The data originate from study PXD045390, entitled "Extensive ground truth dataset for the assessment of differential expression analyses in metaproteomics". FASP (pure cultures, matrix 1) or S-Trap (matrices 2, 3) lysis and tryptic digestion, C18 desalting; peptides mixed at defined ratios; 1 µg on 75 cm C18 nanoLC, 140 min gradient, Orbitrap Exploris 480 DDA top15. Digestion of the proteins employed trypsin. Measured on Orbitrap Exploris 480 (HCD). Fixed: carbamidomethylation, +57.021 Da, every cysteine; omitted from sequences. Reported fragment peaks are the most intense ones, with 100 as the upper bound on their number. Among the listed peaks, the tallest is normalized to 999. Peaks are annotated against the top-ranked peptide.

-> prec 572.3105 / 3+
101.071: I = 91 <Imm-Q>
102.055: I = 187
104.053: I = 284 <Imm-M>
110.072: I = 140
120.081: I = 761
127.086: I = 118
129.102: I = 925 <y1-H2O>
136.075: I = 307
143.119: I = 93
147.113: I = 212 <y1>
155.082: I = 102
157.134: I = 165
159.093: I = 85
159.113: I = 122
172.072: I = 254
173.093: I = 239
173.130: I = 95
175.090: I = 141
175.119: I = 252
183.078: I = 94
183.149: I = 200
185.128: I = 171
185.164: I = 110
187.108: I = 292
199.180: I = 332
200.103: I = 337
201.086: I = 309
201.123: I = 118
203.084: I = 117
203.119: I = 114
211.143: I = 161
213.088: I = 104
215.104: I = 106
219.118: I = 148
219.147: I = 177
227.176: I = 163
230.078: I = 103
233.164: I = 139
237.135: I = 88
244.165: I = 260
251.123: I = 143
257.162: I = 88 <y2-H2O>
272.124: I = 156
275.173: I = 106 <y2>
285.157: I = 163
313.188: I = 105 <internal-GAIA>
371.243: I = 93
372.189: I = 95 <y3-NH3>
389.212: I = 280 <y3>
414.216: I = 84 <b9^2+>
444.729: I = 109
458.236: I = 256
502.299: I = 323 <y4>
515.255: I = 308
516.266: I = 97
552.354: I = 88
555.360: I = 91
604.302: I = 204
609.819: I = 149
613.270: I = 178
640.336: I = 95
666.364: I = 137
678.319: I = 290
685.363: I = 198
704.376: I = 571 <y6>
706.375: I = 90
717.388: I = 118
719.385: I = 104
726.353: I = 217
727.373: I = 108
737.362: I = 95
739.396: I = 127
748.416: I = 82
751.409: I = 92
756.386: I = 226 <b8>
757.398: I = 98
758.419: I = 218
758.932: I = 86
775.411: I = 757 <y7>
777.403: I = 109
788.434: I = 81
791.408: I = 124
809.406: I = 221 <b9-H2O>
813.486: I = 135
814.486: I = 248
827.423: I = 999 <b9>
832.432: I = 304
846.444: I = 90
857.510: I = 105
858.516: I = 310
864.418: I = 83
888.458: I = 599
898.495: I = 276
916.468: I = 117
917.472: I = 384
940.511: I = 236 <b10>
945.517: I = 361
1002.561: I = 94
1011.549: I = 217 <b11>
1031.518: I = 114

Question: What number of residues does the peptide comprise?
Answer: Residues: 17.

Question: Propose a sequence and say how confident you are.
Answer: KTPDLSGGAIAMALNQK (confident, 99%)